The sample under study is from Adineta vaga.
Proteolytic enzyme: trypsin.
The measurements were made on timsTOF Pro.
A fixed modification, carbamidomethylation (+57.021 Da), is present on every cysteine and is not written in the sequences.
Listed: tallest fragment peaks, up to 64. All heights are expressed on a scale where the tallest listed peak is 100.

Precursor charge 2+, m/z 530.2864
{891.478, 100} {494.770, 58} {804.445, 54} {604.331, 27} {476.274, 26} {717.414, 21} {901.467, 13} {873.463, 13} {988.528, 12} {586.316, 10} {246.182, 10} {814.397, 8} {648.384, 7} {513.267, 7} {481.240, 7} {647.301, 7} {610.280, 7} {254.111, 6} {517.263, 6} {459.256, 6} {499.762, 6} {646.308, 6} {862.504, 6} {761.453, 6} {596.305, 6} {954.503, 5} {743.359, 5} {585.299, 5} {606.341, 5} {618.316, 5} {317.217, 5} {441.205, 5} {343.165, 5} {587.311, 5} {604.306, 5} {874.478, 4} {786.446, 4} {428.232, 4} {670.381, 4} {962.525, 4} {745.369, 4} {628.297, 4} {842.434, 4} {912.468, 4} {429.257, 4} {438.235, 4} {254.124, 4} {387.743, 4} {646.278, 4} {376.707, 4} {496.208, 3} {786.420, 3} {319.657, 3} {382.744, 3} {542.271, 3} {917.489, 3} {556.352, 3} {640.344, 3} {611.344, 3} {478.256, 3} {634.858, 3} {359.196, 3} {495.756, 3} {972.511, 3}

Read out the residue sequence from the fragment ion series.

A precursor at m/z 530.2864 with charge 2+ means a neutral mass of 1058.558 Da.

y ladder, starting at 19.018 for water plus a proton, read from the C-terminus:
y2 246.182: +227.164 = a gap, perhaps K + V
y4 476.274: +230.092 = a gap, perhaps E + T, or M + V
y5 604.331: +128.057 = Q
y6 717.414: +113.083 = L/I
y7 804.445: +87.031 = S
y8 891.478: +87.033 = S
y9 988.528: +97.050 = P
Mass difference, last y ion to MH+: 71.04 = A

From a start of one proton (1.007), the b ions read from the N-terminal end:
b 343.165: +342.158 = a stretch that the mass alone does not identify
b 814.397: +471.232 = a stretch that the mass alone does not identify
End of the b ladder to MH+ - H2O: 227.16 = a gap, perhaps A + R, or K + V

Sequence with mass gaps: APSSLQ{230.092}{227.164}. L is written for L/I.

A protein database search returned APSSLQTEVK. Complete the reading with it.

230.092 Da is TE, whose residues add up to 230.090.
227.164 Da is VK, whose residues add up to 227.163.
The whole peptide comes to 1058.561 Da, against 1058.558 measured.

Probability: 0.99
Peak assignments: y2 +VK 246.182, y4 +TE 476.274, y5 +Q 604.331, y6 +L 717.414, y7 +S 804.445, y8 +S 891.478, y9 +P 988.528, y9²⁺ 494.770, b4 343.165, b8 814.397, y5-H2O 586.316, y5-NH3 587.311, y7-H2O 786.446, y8-H2O 873.463, b5-H2O 438.235, int. PSSLQ 513.267